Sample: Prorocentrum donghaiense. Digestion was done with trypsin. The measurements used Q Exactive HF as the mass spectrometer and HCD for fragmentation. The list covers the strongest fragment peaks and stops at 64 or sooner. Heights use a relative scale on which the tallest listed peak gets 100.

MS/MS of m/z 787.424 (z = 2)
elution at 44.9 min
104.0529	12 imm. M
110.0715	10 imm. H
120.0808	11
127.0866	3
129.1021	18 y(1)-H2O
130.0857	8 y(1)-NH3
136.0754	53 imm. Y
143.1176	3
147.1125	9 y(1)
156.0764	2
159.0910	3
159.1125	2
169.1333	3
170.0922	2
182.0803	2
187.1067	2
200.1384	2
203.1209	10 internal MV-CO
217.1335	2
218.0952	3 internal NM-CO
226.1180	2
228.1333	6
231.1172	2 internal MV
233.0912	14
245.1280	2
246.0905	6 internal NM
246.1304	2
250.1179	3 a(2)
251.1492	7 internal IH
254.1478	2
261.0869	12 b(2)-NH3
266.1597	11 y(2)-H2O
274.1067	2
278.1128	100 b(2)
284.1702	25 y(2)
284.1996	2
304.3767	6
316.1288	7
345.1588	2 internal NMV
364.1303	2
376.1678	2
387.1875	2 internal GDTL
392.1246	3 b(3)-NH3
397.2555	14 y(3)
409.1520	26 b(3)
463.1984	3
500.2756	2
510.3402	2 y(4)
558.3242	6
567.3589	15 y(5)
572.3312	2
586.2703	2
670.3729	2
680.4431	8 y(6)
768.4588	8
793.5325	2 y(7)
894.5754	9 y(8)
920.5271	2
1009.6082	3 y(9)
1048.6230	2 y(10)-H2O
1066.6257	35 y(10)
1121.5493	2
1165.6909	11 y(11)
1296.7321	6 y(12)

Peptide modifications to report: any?
No reportable modification.

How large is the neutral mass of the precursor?
1572.833 Da, where the mass equals 2 times (m/z − 1.00728).

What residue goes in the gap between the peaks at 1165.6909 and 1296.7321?
A residue mass of 131.0405, that of methionine (M), matches the observed gap of 131.0412.

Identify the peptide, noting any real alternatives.
YNMVGDTLIGIIHK
How sure: high, 95%